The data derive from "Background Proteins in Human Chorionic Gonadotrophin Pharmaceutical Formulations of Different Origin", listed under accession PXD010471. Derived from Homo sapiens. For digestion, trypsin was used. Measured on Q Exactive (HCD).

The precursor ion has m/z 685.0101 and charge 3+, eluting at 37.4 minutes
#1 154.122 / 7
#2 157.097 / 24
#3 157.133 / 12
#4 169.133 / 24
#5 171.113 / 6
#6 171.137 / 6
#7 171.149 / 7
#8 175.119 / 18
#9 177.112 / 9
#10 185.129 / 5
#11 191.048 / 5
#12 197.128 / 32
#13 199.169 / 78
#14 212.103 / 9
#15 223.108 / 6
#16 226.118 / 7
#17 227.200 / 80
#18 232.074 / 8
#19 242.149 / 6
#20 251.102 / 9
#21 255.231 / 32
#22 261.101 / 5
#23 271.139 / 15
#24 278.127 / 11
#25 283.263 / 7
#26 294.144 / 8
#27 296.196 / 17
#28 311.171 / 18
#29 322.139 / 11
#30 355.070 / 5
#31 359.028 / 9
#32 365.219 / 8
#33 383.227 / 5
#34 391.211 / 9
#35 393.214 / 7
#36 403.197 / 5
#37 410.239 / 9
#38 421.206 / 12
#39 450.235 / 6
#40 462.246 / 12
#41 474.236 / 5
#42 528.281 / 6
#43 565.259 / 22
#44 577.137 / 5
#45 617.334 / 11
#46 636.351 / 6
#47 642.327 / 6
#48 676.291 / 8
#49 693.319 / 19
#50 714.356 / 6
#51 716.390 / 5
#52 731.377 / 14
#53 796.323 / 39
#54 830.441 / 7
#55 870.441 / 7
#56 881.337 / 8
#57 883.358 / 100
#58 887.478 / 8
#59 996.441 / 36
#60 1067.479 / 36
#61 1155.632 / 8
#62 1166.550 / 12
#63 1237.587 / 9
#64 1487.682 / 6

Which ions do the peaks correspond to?
y1 +R (175.119) | y2 +C (278.127) | y3 +L (391.211) | y4 +A (462.246) | y5 +C (565.259) | y6 +Q (693.319) | y7 +C (796.323) | y8 +S (883.358) | y9 +L (996.441) | y10 +A (1067.479) | y11 +V (1166.550) | y12 +A (1237.587) | y14 +SY (1487.682) | b2 +GV (157.097) | b3 +N (271.139) | y2-NH3 (261.101) | y6-NH3 (676.291) | b5-NH3 (450.235) | b9-NH3 (870.441) | int(AL-CO) (157.133) | int(PV-CO) (169.133) | int(AV) (171.113) | int(AL) (185.129) | int(SC) (191.048) | int(PV) (197.128) | int(NP) (212.103) | int(SY-CO) (223.108) | int(CQ) (232.074) | int(AVA) (242.149) | int(SY) (251.102) | int(PVV) (296.196) | int(VNP) (311.171) | int(SYA) (322.139) | int(PVVS) (383.227) | int(VNPV) (410.239) | int(VSYA) (421.206) | int(PVVSYA) (617.334)

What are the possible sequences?
GVNPVVSYAVALSCQCALCR (99%)

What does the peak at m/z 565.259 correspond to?
That's y5 at m/z 565.259, in other words the last 5 residues (CALCR), charge 1+.

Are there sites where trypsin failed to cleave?
Count: 0.

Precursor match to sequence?
Expected m/z 685.0058; deviation +6.3 ppm.

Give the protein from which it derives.
Choriogonadotropin subunit beta variant 1 (CGB1, A6NKQ9), residues 125 to 144 (not unique: other genes encoding it, 3).